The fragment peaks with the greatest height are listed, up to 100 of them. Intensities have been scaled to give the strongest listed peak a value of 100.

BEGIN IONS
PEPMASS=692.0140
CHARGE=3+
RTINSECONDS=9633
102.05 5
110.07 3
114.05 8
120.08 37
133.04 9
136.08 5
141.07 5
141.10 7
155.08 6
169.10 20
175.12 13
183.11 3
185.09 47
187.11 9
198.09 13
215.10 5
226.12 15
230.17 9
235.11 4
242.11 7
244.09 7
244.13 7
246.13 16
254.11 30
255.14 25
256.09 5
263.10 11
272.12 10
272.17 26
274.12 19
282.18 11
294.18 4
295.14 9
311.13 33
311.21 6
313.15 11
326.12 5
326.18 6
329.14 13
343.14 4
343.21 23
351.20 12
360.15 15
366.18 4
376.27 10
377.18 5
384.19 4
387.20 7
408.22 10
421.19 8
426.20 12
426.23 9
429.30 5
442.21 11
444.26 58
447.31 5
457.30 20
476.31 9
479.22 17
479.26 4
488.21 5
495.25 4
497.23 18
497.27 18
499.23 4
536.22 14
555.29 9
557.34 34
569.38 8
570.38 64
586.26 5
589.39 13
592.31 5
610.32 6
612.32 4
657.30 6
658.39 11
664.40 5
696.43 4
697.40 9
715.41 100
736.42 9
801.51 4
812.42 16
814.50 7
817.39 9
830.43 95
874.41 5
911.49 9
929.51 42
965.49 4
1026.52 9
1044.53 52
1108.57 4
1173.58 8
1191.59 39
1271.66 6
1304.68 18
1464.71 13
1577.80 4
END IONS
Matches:
#1 (ac)-AASGPALC(cam)LFDVDGTLTAPR | near certain
Modified residues: acetylation on the N-terminus and carbamidomethylation on C8
Formula: C90H144N24O30S
Share of listed intensity explained: 73%
Bond coverage: 19 of 19
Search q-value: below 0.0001
Taxon: Felis catus
Explained peaks:
175.12	y1
272.17	y2
343.21	y3
444.26	y4
557.34	y5
658.39	y6
715.41	y7
830.43	y8
929.51	y9
1044.53	y10
1191.59	y11
1304.68	y12
1464.71	y13
1577.80	y14
114.05	b1
185.09	b2
272.12	b3
329.14	b4
426.20	b5
497.23	b6
610.32	b7
255.14	y2-NH3
326.18	y3-NH3
697.40	y7-H2O
812.42	y8-H2O
911.49	y9-H2O
1026.52	y10-H2O
1173.58	y11-H2O
254.11	b3-H2O
311.13	b4-H2O
479.22	b6-H2O
592.31	b7-H2O
244.13	a3
141.10	internal PA-CO
155.08	internal GP
169.10	internal PA
187.11	internal DV-CO
215.10	internal DV
226.12	internal GPA
235.11	internal FD-CO
242.11	internal SGP
246.13	internal LC(cam)-CO
263.10	internal FD
274.12	internal LC(cam)
282.18	internal PAL
313.15	internal ASGP
387.20	internal LC(cam)L
421.19	internal C(cam)LF
442.21	internal PALC(cam)
536.22	internal C(cam)LFD
555.29	internal PALC(cam)L
120.08	F immonium
133.04	C(cam) immonium

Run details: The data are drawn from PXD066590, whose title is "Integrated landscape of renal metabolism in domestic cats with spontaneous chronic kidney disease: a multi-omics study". organism=Felis catus. Recorded for this sample: material: kidney cortex. The peptides come from proteins digested with trypsin. What were the spectra measured on? Orbitrap Fusion Lumos.